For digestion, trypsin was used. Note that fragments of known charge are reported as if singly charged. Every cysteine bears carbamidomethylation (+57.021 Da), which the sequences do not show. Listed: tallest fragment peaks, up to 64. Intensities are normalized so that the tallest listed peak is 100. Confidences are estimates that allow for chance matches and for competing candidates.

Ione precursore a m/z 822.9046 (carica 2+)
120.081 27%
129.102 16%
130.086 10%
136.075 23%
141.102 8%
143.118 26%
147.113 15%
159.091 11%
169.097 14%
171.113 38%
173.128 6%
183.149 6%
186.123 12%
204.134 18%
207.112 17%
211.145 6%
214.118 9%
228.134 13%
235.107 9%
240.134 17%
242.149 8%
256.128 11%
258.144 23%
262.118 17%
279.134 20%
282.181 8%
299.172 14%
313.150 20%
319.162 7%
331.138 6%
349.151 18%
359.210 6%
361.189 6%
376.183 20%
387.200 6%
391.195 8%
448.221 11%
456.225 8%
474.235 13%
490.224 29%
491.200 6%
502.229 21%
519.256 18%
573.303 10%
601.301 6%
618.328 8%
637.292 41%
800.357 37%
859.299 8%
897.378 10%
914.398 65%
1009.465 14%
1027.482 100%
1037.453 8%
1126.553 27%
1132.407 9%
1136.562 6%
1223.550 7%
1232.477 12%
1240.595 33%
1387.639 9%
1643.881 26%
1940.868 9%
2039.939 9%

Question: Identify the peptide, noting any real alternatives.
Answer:
* VASFNVLNYFNGDGK: 0.99

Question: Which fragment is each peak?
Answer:
y9	1027.482
y8	914.398
y6	637.292
b2	171.113
y7	800.357
y11	1240.595
y5	490.224
y10	1126.553
immonium F	120.081
a2	143.118
b3	258.144
immonium Y	136.075
b5-NH3	502.229
y4	376.183
internal-SFN	349.151
y2	204.134
b5	519.256
internal-SF-CO	207.112
b3-H2O	240.134
internal-FN	262.118
y1-H2O	129.102
y1	147.113
y9-H2O	1009.465
internal-LN	228.134
y2-H2O	186.123
internal-SFNV	448.221
y8-NH3	897.378
y1-NH3	130.086
internal-SF	235.107
internal-NV	214.118
b6	618.328
internal-LNY	391.195
y3	319.162
internal-FNV	361.189
b6-NH3	601.301
b4-H2O	387.200
internal-SFN-H2O	331.138

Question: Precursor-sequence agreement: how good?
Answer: The computed m/z is 822.9045; the error is therefore +0.2 ppm.